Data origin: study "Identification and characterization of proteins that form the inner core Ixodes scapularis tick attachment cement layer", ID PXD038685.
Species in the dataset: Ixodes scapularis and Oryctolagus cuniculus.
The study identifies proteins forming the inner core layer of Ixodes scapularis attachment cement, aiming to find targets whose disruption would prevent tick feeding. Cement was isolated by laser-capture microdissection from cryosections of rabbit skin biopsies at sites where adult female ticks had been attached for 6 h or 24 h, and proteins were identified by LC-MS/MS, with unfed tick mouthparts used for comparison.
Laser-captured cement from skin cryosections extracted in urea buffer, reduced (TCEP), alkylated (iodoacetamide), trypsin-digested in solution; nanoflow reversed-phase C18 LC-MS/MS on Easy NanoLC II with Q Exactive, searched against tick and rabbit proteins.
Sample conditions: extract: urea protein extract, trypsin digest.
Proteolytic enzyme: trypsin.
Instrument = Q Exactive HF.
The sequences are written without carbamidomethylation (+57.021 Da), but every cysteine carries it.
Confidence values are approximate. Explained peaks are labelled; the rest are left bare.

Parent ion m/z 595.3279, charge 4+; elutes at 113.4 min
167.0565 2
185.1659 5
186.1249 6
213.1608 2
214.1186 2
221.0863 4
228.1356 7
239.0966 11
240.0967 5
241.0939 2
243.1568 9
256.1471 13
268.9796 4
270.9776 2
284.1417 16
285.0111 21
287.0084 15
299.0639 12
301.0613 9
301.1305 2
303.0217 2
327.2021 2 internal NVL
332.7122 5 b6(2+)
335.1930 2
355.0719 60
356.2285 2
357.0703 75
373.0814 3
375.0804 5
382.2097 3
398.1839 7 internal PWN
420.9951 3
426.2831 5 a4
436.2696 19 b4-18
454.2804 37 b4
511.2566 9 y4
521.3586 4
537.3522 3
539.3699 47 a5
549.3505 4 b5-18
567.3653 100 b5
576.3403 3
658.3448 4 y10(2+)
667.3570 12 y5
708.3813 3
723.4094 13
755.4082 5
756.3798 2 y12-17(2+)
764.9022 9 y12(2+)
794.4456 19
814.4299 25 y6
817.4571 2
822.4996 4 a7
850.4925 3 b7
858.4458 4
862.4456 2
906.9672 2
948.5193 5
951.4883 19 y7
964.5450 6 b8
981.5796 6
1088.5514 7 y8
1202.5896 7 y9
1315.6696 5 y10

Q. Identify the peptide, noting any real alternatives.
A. RPLSLPWNVLNHHFRPFTF
Confidence in the match: confident, 99%
Other contenders: none in contention

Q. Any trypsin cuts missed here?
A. Zero.

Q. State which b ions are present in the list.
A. b4, b5, b6, b7 and b8.

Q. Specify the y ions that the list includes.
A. y4, y5, y6, y7, y8, y9, y10 and y12.